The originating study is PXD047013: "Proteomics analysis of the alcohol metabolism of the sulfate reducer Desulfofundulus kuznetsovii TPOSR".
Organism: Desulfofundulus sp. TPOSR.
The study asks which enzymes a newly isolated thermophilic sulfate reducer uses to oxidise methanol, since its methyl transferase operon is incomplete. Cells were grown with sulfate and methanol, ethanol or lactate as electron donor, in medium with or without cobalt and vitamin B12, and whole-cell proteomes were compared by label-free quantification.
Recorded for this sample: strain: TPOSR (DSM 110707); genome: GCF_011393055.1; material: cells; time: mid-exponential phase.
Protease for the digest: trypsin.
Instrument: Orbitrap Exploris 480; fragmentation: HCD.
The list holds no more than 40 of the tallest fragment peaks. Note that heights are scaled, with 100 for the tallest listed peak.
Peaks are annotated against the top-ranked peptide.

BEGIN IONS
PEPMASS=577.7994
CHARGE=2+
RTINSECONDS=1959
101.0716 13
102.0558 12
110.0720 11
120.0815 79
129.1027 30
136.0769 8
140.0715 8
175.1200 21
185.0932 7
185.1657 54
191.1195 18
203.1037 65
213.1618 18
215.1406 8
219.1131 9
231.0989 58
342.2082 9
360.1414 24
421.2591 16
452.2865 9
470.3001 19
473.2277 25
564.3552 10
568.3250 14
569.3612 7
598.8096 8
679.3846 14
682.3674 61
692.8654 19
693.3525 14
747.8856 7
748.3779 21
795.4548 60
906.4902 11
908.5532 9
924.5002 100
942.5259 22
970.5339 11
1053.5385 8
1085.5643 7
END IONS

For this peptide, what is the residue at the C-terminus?
Arginine (R)

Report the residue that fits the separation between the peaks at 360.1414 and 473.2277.
The gap comes to 113.0863. The residue that fits is leucine or isoleucine (L/I), residue mass 113.0841.

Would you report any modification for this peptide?
No reportable modification.

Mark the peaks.
y1 +R = 175.1200, y5 = 682.3674, y6 +I = 795.4548, y7 +E = 924.5002, y8 +E = 1053.5385, b2 +TE = 231.0989, b3 +E = 360.1414, b4 +I = 473.2277, y7-H2O = 906.4902, a2 = 203.1037, immonium E = 102.0558, immonium Y = 136.0769

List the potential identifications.
  TEEIYRTSR	99%

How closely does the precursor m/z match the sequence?
The mass error is +9.9 ppm, as the calculated m/z is 577.7937.

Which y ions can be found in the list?
y1, y5, y6, y7 and y8.